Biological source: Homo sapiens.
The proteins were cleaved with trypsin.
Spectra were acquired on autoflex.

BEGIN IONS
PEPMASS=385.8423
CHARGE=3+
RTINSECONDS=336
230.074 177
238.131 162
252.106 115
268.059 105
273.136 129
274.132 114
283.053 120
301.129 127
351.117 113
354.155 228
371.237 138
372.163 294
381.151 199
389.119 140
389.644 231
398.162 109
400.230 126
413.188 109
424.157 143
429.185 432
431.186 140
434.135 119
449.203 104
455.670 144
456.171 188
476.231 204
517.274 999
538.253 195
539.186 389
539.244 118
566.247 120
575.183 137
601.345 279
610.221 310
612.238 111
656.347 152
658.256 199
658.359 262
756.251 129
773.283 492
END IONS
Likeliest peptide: HYAGHNDDVK
ID confidence: 0.99
Precursor mass error: -4.7 ppm; Intensity explained: 27%; Bonds covered: 7 of 9; Protein match: Echinoderm microtubule-associated protein-like 1 (EML1, O00423); Taxon: Homo sapiens; Residues whose order the peaks leave open: H1-Y2, V9-K10
Annotation:
273.136: a2+
301.129: b2+
354.155: b3-H2O+
372.163: b3+
389.644: b7-NH3++
398.162: b7++
424.157: internal-GHND
429.185: b4+
455.670: b8++
476.231: y4+
566.247: b5+